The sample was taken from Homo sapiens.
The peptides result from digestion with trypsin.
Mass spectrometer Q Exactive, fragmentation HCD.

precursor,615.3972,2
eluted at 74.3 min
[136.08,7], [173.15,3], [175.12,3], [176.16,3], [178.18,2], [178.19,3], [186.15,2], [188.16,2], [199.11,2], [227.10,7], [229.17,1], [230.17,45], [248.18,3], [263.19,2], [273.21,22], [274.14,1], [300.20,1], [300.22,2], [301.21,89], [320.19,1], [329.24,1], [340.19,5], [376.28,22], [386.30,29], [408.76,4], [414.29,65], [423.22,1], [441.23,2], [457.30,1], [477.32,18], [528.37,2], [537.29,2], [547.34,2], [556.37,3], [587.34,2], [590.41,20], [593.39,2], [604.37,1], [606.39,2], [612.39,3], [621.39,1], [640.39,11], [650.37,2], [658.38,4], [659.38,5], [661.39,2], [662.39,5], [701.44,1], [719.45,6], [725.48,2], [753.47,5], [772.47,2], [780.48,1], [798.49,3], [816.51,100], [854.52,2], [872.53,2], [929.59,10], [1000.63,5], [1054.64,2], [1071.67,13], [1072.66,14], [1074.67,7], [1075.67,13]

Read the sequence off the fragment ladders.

The precursor at m/z 615.3972 with charge 2+ has a neutral mass of 1228.780 Da.

y series, C-terminal end first, starting from the mass of water plus a proton (19.018):
y1 376.28: +357.26 = K(+229.16)
y2 477.32: +101.04 = T
y3 590.41: +113.09 = L/I
y4 719.45: +129.04 = E
y5 816.51: +97.06 = P
y6 929.59: +113.08 = L/I
What is left from the last y ion to MH+: 300.20 = A with the terminal +229.16

b-ion ladder, read starting at the N-terminus, from a single proton (1.007):
b1 301.21: +300.20 = A with the terminal +229.16
b2 414.29: +113.08 = L/I
b4 640.39: +226.10 = a gap that may be E + P (this step gives no order)
b5 753.47: +113.08 = L/I
b6 854.52: +101.05 = T
Going from the last b ion to the whole peptide (MH+ minus water): 357.26 = K(+229.16)

Peptide matched to the spectrum: (tmt)-ALPELTK(tmt), computed mass 1228.780 Da. The steps do not tell L from I, so the letters chosen there are not shown by the ladders.

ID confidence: very likely, 95%
Next best: (tmt)-AIPELTK(tmt): long shot, 5%
Fragment ions, taking the likeliest candidate: 816.51: y5+, 301.21: b1+, 414.29: b2+, 230.17: intact tag, 386.30: a2+, 376.28: y1+, 273.21: a1+, 590.41: y3+, 477.32: y2+, 640.39: b4+, 929.59: y6+, 227.10: int(PE), 719.45: y4+, 753.47: b5+, 340.19: int(LPE), 408.76: y5++, 798.49: y5-H2O+, 612.39: a4+, 854.52: b6+, 606.39: p-H2O++, 441.23: int(PELT), 199.11: int(PE-CO), 725.48: a5+, 701.44: y4-H2O+